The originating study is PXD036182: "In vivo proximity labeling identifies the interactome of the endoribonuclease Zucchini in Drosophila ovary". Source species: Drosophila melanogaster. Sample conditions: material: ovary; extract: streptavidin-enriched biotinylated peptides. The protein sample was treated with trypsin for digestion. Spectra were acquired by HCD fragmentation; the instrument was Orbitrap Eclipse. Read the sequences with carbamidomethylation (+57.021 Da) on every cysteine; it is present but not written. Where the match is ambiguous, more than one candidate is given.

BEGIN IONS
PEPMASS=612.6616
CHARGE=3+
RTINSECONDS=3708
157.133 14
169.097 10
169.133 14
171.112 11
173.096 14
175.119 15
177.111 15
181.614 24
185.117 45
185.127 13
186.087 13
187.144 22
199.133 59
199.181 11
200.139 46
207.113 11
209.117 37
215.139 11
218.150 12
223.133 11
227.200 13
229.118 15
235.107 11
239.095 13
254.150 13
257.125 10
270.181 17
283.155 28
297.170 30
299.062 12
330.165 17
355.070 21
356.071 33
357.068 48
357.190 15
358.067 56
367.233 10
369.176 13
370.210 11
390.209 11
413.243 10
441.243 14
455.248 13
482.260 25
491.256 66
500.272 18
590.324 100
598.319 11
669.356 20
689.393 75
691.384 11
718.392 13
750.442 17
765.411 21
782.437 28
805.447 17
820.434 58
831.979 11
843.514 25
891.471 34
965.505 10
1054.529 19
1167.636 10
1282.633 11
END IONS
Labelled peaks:
* 175.119 = y1 +R
* 390.209 = y3 +QS
* 491.256 = y4 +T
* 590.324 = y5 +V
* 689.393 = y6 +V
* 820.434 = y7 +M
* 891.471 = y8 +A
* 1054.529 = y9 +Y
* 1282.633 = y11 +DI
* 185.127 = b2 +LA
* 370.210 = b4 +NA
* 441.243 = b5 +A
* 669.356 = b7 +ID
* 782.437 = b8 +I
* 765.411 = b8-NH3
* 157.133 = a2
* 257.125 = internal ANA
Hits:
1. LANAAIDIYAMVVTQSR, 99%
Mods: none; Theoretical neutral mass: 1834.9611 Da; Precursor mass error: +1.0 ppm; Bonds covered: 13 of 16; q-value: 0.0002; Order not shown by the fragments: L1-A2, N3-A4, Q15-S16